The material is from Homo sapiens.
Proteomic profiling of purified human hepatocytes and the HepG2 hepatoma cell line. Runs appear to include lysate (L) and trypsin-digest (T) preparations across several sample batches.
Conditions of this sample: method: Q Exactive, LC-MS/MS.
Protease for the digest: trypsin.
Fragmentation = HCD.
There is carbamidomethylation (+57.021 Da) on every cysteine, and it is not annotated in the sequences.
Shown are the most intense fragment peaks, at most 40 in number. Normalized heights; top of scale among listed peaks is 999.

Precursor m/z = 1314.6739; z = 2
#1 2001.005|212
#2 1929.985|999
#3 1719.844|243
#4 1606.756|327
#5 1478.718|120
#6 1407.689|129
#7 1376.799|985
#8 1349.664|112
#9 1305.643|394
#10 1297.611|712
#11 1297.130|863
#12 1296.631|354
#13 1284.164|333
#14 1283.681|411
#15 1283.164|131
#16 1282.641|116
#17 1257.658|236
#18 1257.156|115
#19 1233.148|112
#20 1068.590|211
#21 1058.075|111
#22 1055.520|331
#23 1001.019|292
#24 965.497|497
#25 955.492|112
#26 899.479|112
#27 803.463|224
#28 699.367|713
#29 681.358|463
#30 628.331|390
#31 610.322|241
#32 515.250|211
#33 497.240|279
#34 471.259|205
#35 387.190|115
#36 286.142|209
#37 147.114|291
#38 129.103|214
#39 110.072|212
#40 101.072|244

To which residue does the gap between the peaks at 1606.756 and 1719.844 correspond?
Delta = 113.088; match: leucine or isoleucine (L/I) (residue mass 113.084).

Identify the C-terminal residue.
K (lysine).

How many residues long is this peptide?
It contains 23 residues.

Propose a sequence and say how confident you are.
DLGTQLAPIIQEFFSSEQYRTGK
P(correct): 0.99
Also possible: none close

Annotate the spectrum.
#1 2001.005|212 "y17"
#2 1929.985|999 "y16"
#3 1719.844|243 "y14"
#4 1606.756|327 "y13"
#5 1478.718|120 "y12"
#6 1407.689|129 "?"
#7 1376.799|985 "?"
#8 1349.664|112 "y11"
#9 1305.643|394 "?"
#10 1297.611|712 "?"
#11 1297.130|863 "?"
#12 1296.631|354 "?"
#13 1284.164|333 "?"
#14 1283.681|411 "?"
#15 1283.164|131 "?"
#16 1282.641|116 "?"
#17 1257.658|236 "y22^2 13C"
#18 1257.156|115 "y22^2"
#19 1233.148|112 "?"
#20 1068.590|211 "?"
#21 1058.075|111 "?"
#22 1055.520|331 "y9"
#23 1001.019|292 "y17^2"
#24 965.497|497 "y16^2"
#25 955.492|112 "?"
#26 899.479|112 "?"
#27 803.463|224 "?"
#28 699.367|713 "b7"
#29 681.358|463 "b7-H2O"
#30 628.331|390 "b6"
#31 610.322|241 "b6-H2O"
#32 515.250|211 "b5"
#33 497.240|279 "b5-H2O"
#34 471.259|205 "?"
#35 387.190|115 "b4"
#36 286.142|209 "b3"
#37 147.114|291 "y1"
#38 129.103|214 "y1-H2O"
#39 110.072|212 "?"
#40 101.072|244 "Imm-Q"

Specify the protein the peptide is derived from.
3-hydroxyanthranilate 3,4-dioxygenase (HAAO, P46952), residues 136 to 158.